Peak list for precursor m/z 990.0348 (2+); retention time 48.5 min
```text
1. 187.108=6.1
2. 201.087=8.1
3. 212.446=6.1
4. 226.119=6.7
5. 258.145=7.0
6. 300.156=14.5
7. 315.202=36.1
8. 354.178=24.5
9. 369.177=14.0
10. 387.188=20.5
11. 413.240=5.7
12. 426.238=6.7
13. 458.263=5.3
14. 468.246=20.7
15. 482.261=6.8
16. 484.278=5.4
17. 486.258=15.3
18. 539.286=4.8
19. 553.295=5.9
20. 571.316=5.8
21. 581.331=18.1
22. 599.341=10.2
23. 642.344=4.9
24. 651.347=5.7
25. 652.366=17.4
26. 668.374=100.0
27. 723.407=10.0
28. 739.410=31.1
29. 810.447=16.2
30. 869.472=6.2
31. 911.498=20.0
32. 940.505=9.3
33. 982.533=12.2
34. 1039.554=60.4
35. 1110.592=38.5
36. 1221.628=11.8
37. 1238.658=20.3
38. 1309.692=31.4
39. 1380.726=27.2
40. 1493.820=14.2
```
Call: SVAEVLAAQAGATAAPQQPAK (confident)
PTMs: none
Monoisotopic mass: 1978.0484 Da
Precursor error: +3.4 ppm
Bonds covered: 16 of 20
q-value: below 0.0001
Protein: DUF2059 domain-containing protein (BruAb1_1016, Q57DB8)
Position in protein: 157-177
Fragment ions: 668.37 -> y(6), 1039.55 -> y(11), 1110.59 -> y(12), 315.20 -> y(3), 1309.69 -> y(14), 739.41 -> y(7), 1380.73 -> y(15), 354.18 -> internal PQQ, 468.25 -> b(5)-18, 387.19 -> b(4), 1238.66 -> y(13), 911.50 -> y(9), 581.33 -> b(6)-18, 652.37 -> b(7)-18, 810.45 -> y(8), 486.26 -> b(5), 300.16 -> internal VAE, 1493.82 -> y(16), 369.18 -> b(4)-18, 982.53 -> y(10), 1221.63 -> y(13)-17, 599.34 -> b(6), 723.41 -> b(8)-18, 940.51 -> b(10), 201.09 -> internal AE, 258.15 -> b(3), 226.12 -> internal PQ, 426.24 -> y(4)-17, 869.47 -> b(9), 187.11 -> b(2), 571.32 -> y(5), 413.24 -> internal AEVL, 651.35 -> y(6)-17, 458.26 -> a(5)

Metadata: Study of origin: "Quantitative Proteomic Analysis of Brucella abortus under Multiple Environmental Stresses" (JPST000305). Sample: Brucella abortus. The sample: strain: 104-M; material: cells. The sample was digested using trypsin. The data come from Q Exactive.